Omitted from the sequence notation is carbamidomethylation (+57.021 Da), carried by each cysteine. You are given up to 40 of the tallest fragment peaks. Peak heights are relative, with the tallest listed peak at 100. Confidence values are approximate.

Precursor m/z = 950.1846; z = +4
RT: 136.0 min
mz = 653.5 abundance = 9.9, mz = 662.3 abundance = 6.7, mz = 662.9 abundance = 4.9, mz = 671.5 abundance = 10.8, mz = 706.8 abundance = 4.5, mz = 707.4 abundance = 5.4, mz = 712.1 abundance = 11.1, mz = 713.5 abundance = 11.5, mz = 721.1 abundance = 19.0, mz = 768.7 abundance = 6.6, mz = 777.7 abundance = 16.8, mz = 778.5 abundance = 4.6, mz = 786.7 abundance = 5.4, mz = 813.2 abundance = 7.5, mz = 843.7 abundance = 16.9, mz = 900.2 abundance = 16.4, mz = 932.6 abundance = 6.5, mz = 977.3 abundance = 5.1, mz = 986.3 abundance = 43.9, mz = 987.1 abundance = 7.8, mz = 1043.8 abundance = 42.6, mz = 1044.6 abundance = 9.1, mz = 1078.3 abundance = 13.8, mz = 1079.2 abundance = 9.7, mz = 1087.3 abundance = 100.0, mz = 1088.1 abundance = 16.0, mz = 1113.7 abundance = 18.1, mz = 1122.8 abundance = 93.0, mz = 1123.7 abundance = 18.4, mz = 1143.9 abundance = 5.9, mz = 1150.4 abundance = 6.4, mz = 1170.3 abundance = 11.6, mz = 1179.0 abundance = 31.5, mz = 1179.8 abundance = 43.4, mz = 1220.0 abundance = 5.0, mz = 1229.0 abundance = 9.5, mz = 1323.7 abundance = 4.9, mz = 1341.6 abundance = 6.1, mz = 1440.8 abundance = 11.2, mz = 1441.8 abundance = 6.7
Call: EGYNVVDHYTYVLASDGDLMEGISHEAASFAGHNK selected as M+1 [0.75]; alternatively EGYNVVDHYTYVLASDGDLMEGISHEAASFAGHN[+0.9840]K [0.05]
Source protein: Transketolase (tkt, P66962); Taxon: Staphylococcus aureus; Measured neutral mass: 3796.709 Da (M+1 peak)
Fragment annotation, taking the likeliest candidate: y14^2 = 713.5 | y16^2 = 843.7 | y17^2 = 900.2 | y19^2 = 986.3 | y20^2 = 1043.8 | y21^2 = 1087.3 | y22^2 = 1122.8 | y23^2 = 1179.0 | y23^3 = 786.7 | y24^2 = 1229.0 | b6 = 662.3 | b11 = 1341.6 | b11^2 = 671.5 | b12 = 1440.8 | b12^2 = 721.1 | y21-H2O^2 = 1078.3 | y23-H2O^2 = 1170.3 | b11-H2O = 1323.7 | b13^2 or y15^2 = 777.7 | b12 iso1 = 1441.8

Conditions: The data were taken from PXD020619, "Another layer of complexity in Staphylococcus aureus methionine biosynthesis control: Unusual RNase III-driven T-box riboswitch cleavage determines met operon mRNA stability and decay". The sample is from Staphylococcus aureus subsp. aureus str. Newman. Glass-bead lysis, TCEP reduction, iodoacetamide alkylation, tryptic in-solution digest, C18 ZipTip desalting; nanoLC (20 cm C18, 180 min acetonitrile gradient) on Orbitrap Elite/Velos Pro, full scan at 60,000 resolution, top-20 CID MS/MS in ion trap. Digestion was done with trypsin. The data were collected using CID fragmentation. The fragment scans are low resolution (about ±0.5 m/z).